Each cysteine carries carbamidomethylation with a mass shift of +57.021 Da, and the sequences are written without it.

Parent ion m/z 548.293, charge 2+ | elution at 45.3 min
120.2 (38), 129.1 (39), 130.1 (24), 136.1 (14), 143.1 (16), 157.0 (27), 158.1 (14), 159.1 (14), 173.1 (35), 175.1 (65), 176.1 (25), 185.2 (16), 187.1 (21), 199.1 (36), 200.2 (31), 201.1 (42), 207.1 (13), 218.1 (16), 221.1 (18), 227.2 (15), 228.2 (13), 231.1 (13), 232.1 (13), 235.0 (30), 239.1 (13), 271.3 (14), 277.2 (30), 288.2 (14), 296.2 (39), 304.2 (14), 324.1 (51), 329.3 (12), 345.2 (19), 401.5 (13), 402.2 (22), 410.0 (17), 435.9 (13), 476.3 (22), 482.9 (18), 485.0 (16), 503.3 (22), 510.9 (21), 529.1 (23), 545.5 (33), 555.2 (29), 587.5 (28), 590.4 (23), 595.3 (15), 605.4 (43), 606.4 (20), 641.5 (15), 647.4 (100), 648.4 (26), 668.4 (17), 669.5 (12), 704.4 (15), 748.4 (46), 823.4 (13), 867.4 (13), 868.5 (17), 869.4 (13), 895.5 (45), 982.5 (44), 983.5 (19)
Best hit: ISFTGSTGIGR
Confidence: 99%
Mods: none | Calculated mass: 1094.5720 Da | Share of listed intensity explained: 42% | Backbone bonds with an ion: 9 of 10 | Protein match: Succinic semialdehyde dehydrogenase (MSMEG_0582, A0QQ05) | Species: Mycolicibacterium smegmatis | Residues whose order the peaks leave open: I9-G10
Annotation:
* 647.4 = y7
* 175.1 = y1
* 324.1 = y7^2
* 748.4 = y8
* 895.5 = y9
* 982.5 = y10
* 201.1 = b2
* 296.2 = y6^2
* 120.2 = F immonium
* 173.1 = a2
* 157.0 = y1-18
* 648.4 = y7+i
* 590.4 = y6
* 503.3 = y5
* 402.2 = y4
* 345.2 = y3
* 983.5 = y10+i

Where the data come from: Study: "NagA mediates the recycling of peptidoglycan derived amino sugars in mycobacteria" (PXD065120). Taxonomy: Mycolicibacterium smegmatis. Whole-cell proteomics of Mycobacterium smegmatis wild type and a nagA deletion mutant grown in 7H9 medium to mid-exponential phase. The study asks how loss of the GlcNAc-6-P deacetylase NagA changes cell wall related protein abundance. Proteins were proteolysed with trypsin. The instrument in this experiment was Orbitrap Fusion. Fragment tolerance: 0.5 m/z.